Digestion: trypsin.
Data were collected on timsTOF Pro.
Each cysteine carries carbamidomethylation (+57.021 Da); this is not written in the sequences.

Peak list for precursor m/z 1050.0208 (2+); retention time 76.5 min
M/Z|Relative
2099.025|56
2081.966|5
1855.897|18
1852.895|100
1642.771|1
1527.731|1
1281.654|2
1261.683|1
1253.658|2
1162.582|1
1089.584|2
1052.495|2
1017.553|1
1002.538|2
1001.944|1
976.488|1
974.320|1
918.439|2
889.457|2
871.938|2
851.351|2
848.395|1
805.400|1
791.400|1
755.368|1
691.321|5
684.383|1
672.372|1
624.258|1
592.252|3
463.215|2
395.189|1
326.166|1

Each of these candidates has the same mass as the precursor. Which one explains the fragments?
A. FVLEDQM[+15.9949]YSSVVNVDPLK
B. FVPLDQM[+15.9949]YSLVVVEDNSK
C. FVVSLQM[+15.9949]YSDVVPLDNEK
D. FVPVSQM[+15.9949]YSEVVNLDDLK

It is B, FVPLDQM[+15.9949]YSLVVVEDNSK.

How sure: 99%
Identified fragments:
1852.895,y16
2099.025,precursor
691.321,y6
592.252,y5
889.457,y8
1002.538,y9
1089.584,y10
918.439,y16-NH3²⁺
463.215,y4
976.488,y17²⁺
755.368,y13-H2O²⁺
1642.771,y14
1527.731,y13